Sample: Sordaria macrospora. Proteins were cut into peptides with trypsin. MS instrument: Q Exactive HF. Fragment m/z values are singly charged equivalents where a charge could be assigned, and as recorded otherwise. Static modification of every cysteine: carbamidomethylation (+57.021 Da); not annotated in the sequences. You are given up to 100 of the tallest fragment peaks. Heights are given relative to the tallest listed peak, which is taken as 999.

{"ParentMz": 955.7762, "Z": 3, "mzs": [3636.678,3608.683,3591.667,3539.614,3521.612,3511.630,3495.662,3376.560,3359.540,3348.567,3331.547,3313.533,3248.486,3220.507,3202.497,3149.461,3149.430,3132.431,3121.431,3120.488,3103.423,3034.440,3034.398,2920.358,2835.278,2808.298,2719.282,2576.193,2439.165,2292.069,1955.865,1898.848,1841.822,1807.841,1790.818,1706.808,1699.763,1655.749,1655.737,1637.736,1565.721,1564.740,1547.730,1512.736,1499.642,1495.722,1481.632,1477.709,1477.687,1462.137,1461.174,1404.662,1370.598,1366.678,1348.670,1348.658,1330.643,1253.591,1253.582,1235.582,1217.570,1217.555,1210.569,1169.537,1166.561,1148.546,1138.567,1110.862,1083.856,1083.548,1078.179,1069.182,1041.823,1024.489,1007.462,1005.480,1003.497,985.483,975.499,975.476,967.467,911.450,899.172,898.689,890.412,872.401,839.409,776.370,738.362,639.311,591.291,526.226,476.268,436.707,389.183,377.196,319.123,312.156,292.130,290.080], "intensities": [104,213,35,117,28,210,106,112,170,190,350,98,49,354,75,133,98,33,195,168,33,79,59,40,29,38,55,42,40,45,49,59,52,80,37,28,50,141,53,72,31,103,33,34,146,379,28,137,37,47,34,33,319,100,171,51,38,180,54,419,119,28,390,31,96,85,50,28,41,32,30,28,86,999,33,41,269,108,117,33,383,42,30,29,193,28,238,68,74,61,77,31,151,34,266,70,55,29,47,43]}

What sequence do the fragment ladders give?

With m/z 955.7762 and charge 3+, the precursor has a neutral mass of 2864.307 Da.

y ions, from the C-terminus, starting at water plus a proton (19.018):
y? 377.196: +358.178 = a gap, left open
y? 476.268: +99.072 = V
y? 591.291: +115.023 = D
y? 738.362: +147.071 = F
y? 839.409: +101.047 = T
y? 967.467: +128.058 = possibly Q, or A + G (order not shown)
y? 1024.489: +57.022 = G
y? 1210.569: +186.080 = W
y? 1370.598: +160.029 = C(+57.02)
y? 1499.642: +129.044 = E
y? 1699.763: +200.121 = possibly L/I + S, or T + V (order not shown)
From the final y ion to the full peptide (MH+): 1165.55 = a gap, left open

Take a proton (1.007) as the start and read the b series from the N-terminus:
b? 526.226: +525.219 = a gap, left open
b? 639.311: +113.085 = L/I
b? 776.370: +137.059 = H
b? 890.412: +114.042 = N
b? 1003.497: +113.085 = L/I
b? 1166.561: +163.064 = Y
b? 1253.591: +87.030 = S
b? 1366.678: +113.087 = L/I
b? 1495.722: +129.044 = E
b? 1655.749: +160.027 = C(+57.02)
b? 1841.822: +186.073 = W
b? 1898.848: +57.026 = G
b? 1955.865: +57.017 = G

Given the precursor mass, the b ion at 1955.865 and the y ion at 839.409 break bonds that are 71.05 apart: A

Putting the steps together: <gap 525.219>LHNLYSLECWGGATFDV<gap 358.178>. This is not a full sequence. L stands for leucine or isoleucine, which have the same mass.

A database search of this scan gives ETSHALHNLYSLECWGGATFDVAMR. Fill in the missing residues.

525.219: ETSHA, 525.218 by calculation
358.178: AMR, 358.179 by calculation
Total: 2864.301 Da calculated, 2864.307 Da from the precursor.

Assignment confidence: 99%
Marked peaks: 1024.49 y10, 1235.58 b11-H2O, 1210.57 y11, 967.47 y9, 1495.72 b13, 1370.60 y12, 1003.50 b9, 839.41 y7, 890.41 b8, 1253.59 b11, 1348.67 b12-H2O, 476.27 y4, 1499.64 y13, 1655.75 b14, 1477.71 b13-H2O, 975.50 a9, 985.48 b9-H2O, 1366.68 b12, 1166.56 b10, 1148.55 b10-H2O, 591.29 y5, 738.36 y6, 1637.74 b14-H2O, 377.20 y3, 776.37 b7, 639.31 b6, 1898.85 b16, 1841.82 b15, 1699.76 y15, 1138.57 a10, 1955.87 b17, 290.08 internal EC, 436.71 b8-H2O^2, 1007.46 y10-NH3, 526.23 b5, 872.40 b8-H2O, 1481.63 y13-H2O